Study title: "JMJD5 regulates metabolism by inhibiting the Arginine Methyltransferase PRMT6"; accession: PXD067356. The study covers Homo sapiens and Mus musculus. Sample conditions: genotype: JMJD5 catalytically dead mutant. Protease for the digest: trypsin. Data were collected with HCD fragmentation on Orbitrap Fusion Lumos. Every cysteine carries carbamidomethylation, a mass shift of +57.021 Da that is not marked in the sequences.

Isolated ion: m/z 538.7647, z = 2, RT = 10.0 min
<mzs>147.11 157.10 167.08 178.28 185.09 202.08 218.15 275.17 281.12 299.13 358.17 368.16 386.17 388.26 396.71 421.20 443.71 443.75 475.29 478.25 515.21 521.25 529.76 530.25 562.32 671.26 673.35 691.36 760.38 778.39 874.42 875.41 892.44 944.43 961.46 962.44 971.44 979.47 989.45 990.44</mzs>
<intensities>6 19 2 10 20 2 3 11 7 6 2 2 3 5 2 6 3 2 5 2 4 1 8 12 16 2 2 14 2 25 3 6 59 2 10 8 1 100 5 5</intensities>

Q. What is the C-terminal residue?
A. K, lysine.

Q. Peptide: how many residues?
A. 11 residues long.

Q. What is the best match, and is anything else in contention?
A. PSNSESSLGAK
Estimated confidence: near certain

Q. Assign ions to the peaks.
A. 979.47 (y(10)), 892.44 (y(9)), 778.39 (y(8)), 185.09 (b(2)), 157.10 (a(2)), 562.32 (y(6)), 691.36 (y(7)), 530.25 (p-NH3++), 275.17 (y(3)), 961.46 (y(10)-H2O), 962.44 (y(10)-NH3), 529.76 (p-H2O++), 281.12 (b(3)-H2O), 299.13 (b(3)), 147.11 (y(1)), 875.41 (y(9)-NH3), 388.26 (y(4)), 475.29 (y(5)), 515.21 (b(5)), 218.15 (y(2)), 386.17 (b(4)), 874.42 (y(9)-H2O), 167.08 (b(2)-H2O), 671.26 (b(7)-H2O), 202.08 (internal-SN), 368.16 (b(4)-H2O), 760.38 (y(8)-H2O), 673.35 (y(7)-H2O), 358.17 (a(4))